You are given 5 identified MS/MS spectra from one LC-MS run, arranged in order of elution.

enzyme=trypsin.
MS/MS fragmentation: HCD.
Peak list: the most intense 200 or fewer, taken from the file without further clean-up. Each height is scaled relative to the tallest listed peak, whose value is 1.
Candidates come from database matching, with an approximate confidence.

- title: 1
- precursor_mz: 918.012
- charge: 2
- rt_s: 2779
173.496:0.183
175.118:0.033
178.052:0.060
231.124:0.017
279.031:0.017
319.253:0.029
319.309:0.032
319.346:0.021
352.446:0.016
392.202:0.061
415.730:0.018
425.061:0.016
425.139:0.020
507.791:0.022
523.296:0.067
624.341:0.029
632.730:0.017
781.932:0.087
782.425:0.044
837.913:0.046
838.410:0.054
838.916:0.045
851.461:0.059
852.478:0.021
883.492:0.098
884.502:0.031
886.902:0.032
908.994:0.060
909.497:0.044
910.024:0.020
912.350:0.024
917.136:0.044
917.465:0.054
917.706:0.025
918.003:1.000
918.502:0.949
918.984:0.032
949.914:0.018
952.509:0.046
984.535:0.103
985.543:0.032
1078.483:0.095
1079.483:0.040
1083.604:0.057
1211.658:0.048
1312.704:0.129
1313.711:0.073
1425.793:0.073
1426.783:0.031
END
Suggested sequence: SGKHLTQVTPAGQEIIR
Match confidence: near certain, 99%
Labelled peaks:
y_1: 175.118
y_8: 883.492
y_9: 984.535
y_10: 1083.604
y_11: 1211.658
y_12: 1312.704
y_13: 1425.793
y_14++: 781.932
b_5: 523.296
b_6: 624.341
b_8: 851.461
b_9: 952.509
b_4-H2O: 392.202
parent-H2O++: 908.994
parent++: 918.003
y_8 isotope: 884.502
parent-H2O++ isotope: 909.497
parent++ isotope: 918.502
y_9 isotope: 985.543
y_12 isotope: 1313.711

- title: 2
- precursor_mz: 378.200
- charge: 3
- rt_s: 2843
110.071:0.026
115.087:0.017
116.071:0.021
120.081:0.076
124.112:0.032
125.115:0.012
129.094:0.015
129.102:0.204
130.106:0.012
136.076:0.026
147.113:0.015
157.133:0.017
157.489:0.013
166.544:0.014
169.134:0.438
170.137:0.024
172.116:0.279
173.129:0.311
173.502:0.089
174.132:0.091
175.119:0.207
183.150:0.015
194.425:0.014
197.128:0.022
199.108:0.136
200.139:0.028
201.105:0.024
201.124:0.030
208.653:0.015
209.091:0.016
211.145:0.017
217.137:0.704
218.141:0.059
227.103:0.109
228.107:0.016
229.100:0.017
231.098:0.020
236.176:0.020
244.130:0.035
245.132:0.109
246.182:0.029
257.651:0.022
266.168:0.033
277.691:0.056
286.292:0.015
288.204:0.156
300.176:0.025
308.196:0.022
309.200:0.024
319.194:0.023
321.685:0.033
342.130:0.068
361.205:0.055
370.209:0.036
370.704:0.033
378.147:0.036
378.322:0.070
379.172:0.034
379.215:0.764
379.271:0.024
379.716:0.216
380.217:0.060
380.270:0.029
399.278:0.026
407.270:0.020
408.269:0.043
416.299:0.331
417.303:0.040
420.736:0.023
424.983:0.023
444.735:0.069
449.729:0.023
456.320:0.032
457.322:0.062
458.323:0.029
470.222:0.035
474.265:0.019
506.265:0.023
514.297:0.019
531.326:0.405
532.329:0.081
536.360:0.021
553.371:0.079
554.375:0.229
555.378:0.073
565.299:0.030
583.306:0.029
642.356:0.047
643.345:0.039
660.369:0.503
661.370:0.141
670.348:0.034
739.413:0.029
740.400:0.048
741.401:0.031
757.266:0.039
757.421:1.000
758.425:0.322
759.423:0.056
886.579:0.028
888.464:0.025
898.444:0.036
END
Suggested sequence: MLMPEDKIR
Match confidence: near certain, 99%
Labelled peaks:
y_1: 175.119
y_2: 288.204
y_3: 416.299
y_3++: 208.653
y_4: 531.326
y_4++: 266.168
y_5: 660.369
y_6: 757.421
y_7: 888.464
y_7++: 444.735
b_2: 245.132
y_3-NH3++: 200.139
y_4-NH3: 514.297
y_4-NH3++: 257.651
y_5-H2O: 642.356
y_5-NH3: 643.345
y_5-H2O++: 321.685
y_6-H2O: 739.413
y_6-NH3: 740.400
y_6-H2O++: 370.209
y_6-NH3++: 370.704
a_2: 217.137
PE-CO internal: 199.108
MP-CO internal: 201.105
PE-H2O internal: 209.091
PE internal: 227.103
MP internal: 229.100
DK internal: 244.130
PED internal: 342.130
PEDK internal: 470.222
PEDKI internal: 583.306
a_2 isotope: 218.141
PE internal isotope: 228.107
y_3 isotope: 417.303
y_4 isotope: 532.329
y_5 isotope: 661.370
y_6-NH3 isotope: 741.401
y_6 isotope: 758.425
y_6 2nd isotope: 759.423

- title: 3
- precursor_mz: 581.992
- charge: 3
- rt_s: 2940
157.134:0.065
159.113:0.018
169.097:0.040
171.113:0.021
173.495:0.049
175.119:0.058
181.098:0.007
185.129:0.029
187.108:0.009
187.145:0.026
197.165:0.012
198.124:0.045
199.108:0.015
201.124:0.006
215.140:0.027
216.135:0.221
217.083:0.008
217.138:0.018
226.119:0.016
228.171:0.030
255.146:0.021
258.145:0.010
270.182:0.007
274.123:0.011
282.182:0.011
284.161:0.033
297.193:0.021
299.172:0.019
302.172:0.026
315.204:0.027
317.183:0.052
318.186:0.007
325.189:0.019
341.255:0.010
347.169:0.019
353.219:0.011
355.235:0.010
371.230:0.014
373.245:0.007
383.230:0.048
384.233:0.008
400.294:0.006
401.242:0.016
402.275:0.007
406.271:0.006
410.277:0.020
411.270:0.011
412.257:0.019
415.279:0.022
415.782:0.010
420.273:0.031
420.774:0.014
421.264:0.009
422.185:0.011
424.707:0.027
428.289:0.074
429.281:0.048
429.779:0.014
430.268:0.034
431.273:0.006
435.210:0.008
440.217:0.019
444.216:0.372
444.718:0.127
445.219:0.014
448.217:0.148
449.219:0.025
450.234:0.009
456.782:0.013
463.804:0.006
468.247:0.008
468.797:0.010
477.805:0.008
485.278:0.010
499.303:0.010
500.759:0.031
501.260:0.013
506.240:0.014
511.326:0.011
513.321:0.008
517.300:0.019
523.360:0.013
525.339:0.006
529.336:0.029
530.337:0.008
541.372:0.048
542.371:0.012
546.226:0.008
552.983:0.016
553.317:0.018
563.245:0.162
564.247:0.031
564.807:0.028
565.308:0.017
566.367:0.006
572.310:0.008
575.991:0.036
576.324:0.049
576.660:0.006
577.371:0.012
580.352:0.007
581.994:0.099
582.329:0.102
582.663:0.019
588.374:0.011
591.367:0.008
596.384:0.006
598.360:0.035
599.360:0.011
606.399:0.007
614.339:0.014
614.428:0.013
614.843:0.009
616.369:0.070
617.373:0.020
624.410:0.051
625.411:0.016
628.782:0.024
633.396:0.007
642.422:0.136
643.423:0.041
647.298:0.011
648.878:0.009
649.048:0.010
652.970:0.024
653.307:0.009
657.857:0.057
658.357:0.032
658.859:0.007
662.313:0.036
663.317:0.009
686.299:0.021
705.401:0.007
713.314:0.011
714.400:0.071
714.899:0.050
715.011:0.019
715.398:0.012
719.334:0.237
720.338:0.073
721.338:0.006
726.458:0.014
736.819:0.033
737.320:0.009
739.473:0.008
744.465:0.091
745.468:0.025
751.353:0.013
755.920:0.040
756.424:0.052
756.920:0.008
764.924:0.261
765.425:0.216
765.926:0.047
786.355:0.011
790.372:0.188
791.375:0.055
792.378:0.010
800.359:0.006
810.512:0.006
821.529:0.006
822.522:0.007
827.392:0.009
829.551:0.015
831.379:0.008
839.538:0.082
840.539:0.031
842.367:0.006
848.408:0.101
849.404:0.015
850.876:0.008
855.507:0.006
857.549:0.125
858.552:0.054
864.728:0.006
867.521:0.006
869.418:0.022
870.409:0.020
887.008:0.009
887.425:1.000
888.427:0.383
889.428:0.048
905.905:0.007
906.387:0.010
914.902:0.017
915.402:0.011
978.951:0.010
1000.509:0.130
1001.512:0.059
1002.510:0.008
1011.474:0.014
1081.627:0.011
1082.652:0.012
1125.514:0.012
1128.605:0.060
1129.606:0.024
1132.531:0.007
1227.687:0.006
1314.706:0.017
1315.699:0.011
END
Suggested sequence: SKTLSVKIPAGVDTGDR
Match confidence: near certain, 99%
Labelled peaks:
y_1: 175.119
y_3: 347.169
y_4: 448.217
y_5: 563.245
y_6: 662.313
y_7: 719.334
y_8: 790.372
y_9: 887.425
y_9++: 444.216
y_10: 1000.509
y_10++: 500.759
y_11: 1128.605
y_11++: 564.807
y_12++: 614.339
y_13: 1314.706
y_13++: 657.857
y_14++: 714.400
y_15++: 764.924
y_16+++: 552.983
b_2: 216.135
b_3: 317.183
b_4: 430.268
b_5: 517.300
b_6: 616.369
b_7: 744.465
b_8: 857.549
b_8++: 429.281
b_9++: 477.805
b_10++: 513.321
b_11: 1082.652
b_12++: 591.367
b_13++: 648.878
y_9-H2O: 869.418
y_9-H2O++: 435.210
y_15-H2O++: 755.920
b_2-H2O: 198.124
b_2-NH3: 199.108
b_3-H2O: 299.172
b_4-H2O: 412.257
b_6-H2O: 598.360
b_7-H2O: 726.458
b_8-H2O: 839.538
b_8-H2O++: 420.273
b_9-H2O++: 468.797
a_4: 402.275
a_6: 588.374
a_8: 829.551
parent-H2O+++: 575.991
parent-NH3+++: 576.324
parent+++: 581.994
SV-CO internal: 159.113
PA internal: 169.097
SV internal: 187.108
TL-CO internal: 187.145
LS internal: 201.124
TL internal: 215.140
DT internal: 217.083
PAG internal: 226.119
VK internal: 228.171
IPA internal: 282.182
TLS-H2O internal: 284.161
SVK-H2O internal: 297.193
TLS internal: 302.172
SVK internal: 315.204
PAGV internal: 325.189
VKI internal: 341.255
TLSV internal: 401.242
KIPA internal: 410.277
LSVK internal: 428.289
PAGVD internal: 440.217
b_2 isotope: 217.138
b_3 isotope: 318.186
b_8-H2O++ isotope: 420.774
b_8++ isotope: 429.779
b_4 isotope: 431.273
y_9++ isotope: 444.718
y_9++ 2nd isotope: 445.219
y_4 isotope: 449.219
y_10++ isotope: 501.260
y_16+++ isotope: 553.317
y_5 isotope: 564.247
y_11++ isotope: 565.308
parent-NH3+++ isotope: 576.660
parent+++ isotope: 582.329
parent+++ 2nd isotope: 582.663
b_6-H2O isotope: 599.360
y_12++ isotope: 614.843
b_6 isotope: 617.373
y_13++ isotope: 658.357
y_13++ 2nd isotope: 658.859
y_6 isotope: 663.317
y_14++ isotope: 714.899
y_14++ 2nd isotope: 715.398
y_7 isotope: 720.338
y_7 2nd isotope: 721.338
b_7 isotope: 745.468
y_15-H2O++ isotope: 756.424
y_15-H2O++ 2nd isotope: 756.920
y_15++ isotope: 765.425
y_15++ 2nd isotope: 765.926
y_8 isotope: 791.375
y_8 2nd isotope: 792.378
b_8-H2O isotope: 840.539
b_8 isotope: 858.552
y_9 isotope: 888.427
y_9 2nd isotope: 889.428
y_10 isotope: 1001.512
y_10 2nd isotope: 1002.510
y_11 isotope: 1129.606
y_13 isotope: 1315.699

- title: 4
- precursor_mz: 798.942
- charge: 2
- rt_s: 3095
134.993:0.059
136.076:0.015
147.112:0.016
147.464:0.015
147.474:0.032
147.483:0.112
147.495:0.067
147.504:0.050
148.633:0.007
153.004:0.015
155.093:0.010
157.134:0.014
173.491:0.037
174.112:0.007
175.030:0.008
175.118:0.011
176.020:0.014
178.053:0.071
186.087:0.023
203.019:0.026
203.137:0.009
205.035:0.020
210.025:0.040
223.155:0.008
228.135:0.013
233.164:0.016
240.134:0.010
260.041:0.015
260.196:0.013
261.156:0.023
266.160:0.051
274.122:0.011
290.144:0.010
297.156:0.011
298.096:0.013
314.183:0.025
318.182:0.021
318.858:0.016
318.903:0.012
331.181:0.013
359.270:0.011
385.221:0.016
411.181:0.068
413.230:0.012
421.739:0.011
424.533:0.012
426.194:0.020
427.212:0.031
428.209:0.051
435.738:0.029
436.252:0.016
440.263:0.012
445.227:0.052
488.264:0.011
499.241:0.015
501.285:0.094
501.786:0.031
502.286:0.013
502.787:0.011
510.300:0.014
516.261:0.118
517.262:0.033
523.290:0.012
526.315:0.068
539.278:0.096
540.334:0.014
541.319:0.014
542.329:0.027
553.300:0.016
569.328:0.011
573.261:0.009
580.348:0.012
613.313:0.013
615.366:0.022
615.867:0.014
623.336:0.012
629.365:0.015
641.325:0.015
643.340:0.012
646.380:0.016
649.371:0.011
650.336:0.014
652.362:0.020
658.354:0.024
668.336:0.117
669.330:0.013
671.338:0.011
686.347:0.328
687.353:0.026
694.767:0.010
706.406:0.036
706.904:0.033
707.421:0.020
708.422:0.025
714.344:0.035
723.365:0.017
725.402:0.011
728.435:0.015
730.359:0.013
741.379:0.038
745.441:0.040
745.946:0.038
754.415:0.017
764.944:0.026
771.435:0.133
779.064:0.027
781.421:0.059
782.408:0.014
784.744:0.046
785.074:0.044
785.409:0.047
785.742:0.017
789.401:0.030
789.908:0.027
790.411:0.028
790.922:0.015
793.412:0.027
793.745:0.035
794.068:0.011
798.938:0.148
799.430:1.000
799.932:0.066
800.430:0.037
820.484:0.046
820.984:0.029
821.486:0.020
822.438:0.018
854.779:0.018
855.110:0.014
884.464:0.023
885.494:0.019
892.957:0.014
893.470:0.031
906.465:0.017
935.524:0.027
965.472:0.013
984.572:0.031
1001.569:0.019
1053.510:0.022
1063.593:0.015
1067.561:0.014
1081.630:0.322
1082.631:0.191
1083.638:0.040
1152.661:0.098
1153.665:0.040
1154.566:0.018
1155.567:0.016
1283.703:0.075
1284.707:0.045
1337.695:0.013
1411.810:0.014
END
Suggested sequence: GQKMAPPQISAEVLK
Match confidence: near certain, 99%
Labelled peaks:
y_1: 147.112
y_2: 260.196
y_3: 359.270
y_6: 646.380
y_9: 984.572
y_10: 1081.630
y_10++: 541.319
y_11: 1152.661
y_12: 1283.703
y_13: 1411.810
y_13++: 706.406
b_2: 186.087
b_3: 314.183
b_4: 445.227
b_5: 516.261
b_6: 613.313
b_13: 1337.695
y_5-NH3: 542.329
b_3-NH3: 297.156
b_4-H2O: 427.212
b_5-NH3: 499.241
a_5: 488.264
KMA internal: 331.181
PPQIS internal: 523.290
b_5 isotope: 517.262
y_13++ isotope: 706.904
y_10 isotope: 1082.631
y_10 2nd isotope: 1083.638
y_11 isotope: 1153.665
y_12 isotope: 1284.707

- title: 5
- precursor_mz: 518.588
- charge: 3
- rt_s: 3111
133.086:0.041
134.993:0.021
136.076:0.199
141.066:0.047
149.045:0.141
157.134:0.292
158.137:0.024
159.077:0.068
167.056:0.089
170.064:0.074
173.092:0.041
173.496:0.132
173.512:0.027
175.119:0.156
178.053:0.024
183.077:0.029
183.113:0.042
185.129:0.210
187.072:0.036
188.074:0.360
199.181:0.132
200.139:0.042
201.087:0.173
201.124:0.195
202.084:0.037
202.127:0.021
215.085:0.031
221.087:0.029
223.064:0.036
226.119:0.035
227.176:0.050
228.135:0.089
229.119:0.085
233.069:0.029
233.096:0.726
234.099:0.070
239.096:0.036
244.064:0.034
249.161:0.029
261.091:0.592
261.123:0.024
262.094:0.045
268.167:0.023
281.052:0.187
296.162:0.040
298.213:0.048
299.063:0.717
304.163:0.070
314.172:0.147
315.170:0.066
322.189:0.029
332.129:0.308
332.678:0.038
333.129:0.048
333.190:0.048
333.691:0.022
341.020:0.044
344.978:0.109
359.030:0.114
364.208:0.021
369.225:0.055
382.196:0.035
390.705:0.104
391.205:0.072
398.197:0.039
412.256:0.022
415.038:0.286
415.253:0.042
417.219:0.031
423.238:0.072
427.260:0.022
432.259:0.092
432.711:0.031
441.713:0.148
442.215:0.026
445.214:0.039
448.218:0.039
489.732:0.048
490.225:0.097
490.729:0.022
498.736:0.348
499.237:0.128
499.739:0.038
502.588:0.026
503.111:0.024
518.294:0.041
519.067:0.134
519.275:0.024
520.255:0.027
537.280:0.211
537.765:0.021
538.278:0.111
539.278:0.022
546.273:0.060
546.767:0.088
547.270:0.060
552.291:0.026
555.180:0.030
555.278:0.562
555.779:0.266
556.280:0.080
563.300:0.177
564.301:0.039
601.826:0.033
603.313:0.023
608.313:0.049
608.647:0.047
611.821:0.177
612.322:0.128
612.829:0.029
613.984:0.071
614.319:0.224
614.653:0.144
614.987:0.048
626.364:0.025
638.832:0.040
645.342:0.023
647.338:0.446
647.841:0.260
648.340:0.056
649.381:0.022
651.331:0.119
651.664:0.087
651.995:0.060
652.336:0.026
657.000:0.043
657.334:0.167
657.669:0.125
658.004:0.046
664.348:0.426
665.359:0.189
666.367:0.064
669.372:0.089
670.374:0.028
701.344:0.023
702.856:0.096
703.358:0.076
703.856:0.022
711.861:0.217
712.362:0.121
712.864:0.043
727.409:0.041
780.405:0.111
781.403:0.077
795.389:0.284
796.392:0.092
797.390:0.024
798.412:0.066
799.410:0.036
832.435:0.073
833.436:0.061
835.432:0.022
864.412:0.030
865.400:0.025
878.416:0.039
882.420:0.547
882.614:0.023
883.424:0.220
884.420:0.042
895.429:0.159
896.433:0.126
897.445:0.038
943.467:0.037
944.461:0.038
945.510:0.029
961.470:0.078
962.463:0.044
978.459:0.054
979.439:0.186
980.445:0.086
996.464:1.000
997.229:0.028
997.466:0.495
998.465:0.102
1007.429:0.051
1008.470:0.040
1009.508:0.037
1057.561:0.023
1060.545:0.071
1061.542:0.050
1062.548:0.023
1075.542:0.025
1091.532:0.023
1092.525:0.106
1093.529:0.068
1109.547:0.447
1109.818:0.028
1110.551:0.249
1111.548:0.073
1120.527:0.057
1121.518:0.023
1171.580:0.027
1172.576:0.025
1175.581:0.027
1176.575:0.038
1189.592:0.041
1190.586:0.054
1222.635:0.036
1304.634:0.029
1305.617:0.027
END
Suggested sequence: MEAIINSMTMKER
Match confidence: near certain, 99%
Labelled peaks:
y_1: 175.119
y_2: 304.163
y_3: 432.259
y_4: 563.300
y_5: 664.348
y_5++: 332.678
y_6: 795.389
y_6++: 398.197
y_7: 882.420
y_7++: 441.713
y_8: 996.464
y_8++: 498.736
y_9: 1109.547
y_9++: 555.278
y_10: 1222.635
y_10++: 611.821
y_11++: 647.338
y_12++: 711.861
b_2: 261.091
b_3: 332.129
b_4: 445.214
y_4-NH3: 546.273
y_7-H2O: 864.412
y_7-NH3: 865.400
y_7-H2O++: 432.711
y_8-H2O: 978.459
y_8-NH3: 979.439
y_8-H2O++: 489.732
y_8-NH3++: 490.225
y_9-H2O: 1091.532
y_9-NH3: 1092.525
y_9-NH3++: 546.767
y_10-NH3++: 603.313
y_11-NH3++: 638.832
y_12-H2O++: 702.856
a_2: 233.096
a_4: 417.219
AI-CO internal: 157.134
EA-CO internal: 173.092
EA-H2O internal: 183.077
AI internal: 185.129
II-CO internal: 199.181
IN-CO internal: 200.139
EA internal: 201.087
NS internal: 202.084
II internal: 227.176
IN internal: 228.135
EAI-H2O internal: 296.162
AII internal: 298.213
EAI internal: 314.172
INS internal: 315.170
AIIN internal: 412.256
EAII internal: 427.260
AI-CO internal isotope: 158.137
a_2 isotope: 234.099
b_2 isotope: 262.094
b_3 isotope: 333.129
y_7++ isotope: 442.215
y_8-NH3++ isotope: 490.729
y_8++ isotope: 499.237
y_8++ 2nd isotope: 499.739
y_9-NH3++ isotope: 547.270
y_9++ isotope: 555.779
y_9++ 2nd isotope: 556.280
y_4 isotope: 564.301
y_10++ isotope: 612.322
y_10++ 2nd isotope: 612.829
y_11++ isotope: 647.841
y_11++ 2nd isotope: 648.340
y_12-H2O++ isotope: 703.358
y_12-H2O++ 2nd isotope: 703.856
y_12++ isotope: 712.362
y_12++ 2nd isotope: 712.864
y_6 isotope: 796.392
y_6 2nd isotope: 797.390
y_7 isotope: 883.424
y_8-NH3 isotope: 980.445
y_8 isotope: 997.466
y_8 2nd isotope: 998.465
y_9-NH3 isotope: 1093.529
y_9 isotope: 1110.551
y_9 2nd isotope: 1111.548